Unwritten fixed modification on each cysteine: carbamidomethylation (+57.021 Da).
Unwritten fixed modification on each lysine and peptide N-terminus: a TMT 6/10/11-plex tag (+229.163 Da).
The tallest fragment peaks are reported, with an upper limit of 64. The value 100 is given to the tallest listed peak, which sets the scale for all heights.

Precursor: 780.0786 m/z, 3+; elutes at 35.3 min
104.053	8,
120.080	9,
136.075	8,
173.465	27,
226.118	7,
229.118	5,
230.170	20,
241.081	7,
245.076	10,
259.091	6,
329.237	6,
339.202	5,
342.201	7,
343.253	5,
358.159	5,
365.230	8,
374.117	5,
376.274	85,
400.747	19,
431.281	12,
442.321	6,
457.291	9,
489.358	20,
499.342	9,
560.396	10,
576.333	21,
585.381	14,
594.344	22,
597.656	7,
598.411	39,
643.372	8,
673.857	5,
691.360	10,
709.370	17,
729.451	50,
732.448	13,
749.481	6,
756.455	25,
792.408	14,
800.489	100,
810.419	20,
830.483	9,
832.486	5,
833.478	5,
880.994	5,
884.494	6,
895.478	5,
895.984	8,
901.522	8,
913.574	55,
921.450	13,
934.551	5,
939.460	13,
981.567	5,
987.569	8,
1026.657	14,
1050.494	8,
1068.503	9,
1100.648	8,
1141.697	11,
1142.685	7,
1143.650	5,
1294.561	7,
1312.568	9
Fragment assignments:
| m/z | ion |
|---|---|
| 376.27 | y1 +K |
| 594.34 | y2 +W[Dioxidation] |
| 709.37 | y3 +D |
| 810.42 | y4 +T |
| 939.46 | y5 +E |
| 1068.50 | y6 +E |
| 1312.57 | y8 +DE |
| 329.24 | b1 +V |
| 442.32 | b2 +L |
| 499.34 | b3 +G |
| 598.41 | b4 +V |
| 729.45 | b5 +M |
| 800.49 | b6 +A |
| 913.57 | b7 +L |
| 1026.66 | b8 +L |
| 576.33 | y2-18 |
| 691.36 | y3-18 |
| 792.41 | y4-18 |
| 921.45 | y5-18 |
| 1050.49 | y6-18 |
| 1294.56 | y8-18 |
| 229.12 | int. LD |
| 241.08 | int. EE-18 |
| 245.08 | int. DE |
| 259.09 | int. EE |
| 342.20 | int. LLD |
| 358.16 | int. LDE |
| 374.12 | int. DEE |
| 104.05 | imm M |
| 230.17 | tag ion |
Best candidate: VLGVMALLDEEETDW[Dioxidation]K (very likely)
Mods: dioxidation on W15
Calculated monoisotopic mass: 2337.2180 Da
Precursor error: -1.7 ppm
Matched intensity: 65%
Bonds covered: 14 of 15
Source protein: Inorganic pyrophosphatase (CTHT_0054290, G0SBP3)
Organism: Chaetomium thermophilum
Measured neutral mass: 2337.214 Da
Residues whose order the peaks leave open: D9-E10

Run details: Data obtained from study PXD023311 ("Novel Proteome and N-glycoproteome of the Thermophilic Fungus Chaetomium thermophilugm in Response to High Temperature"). The sample derives from Thermochaetoides thermophila. Experimental condition: strain: CGMCC 3.17990; material: mycelium; medium: CCM medium; time: 3 days growth; temperature: 30, 50 and 55 °C mixed in one TMT set; fraction: 10. The proteins had been digested by trypsin. The mass spectrometer used was Q Exactive Plus, with HCD as the fragmentation method.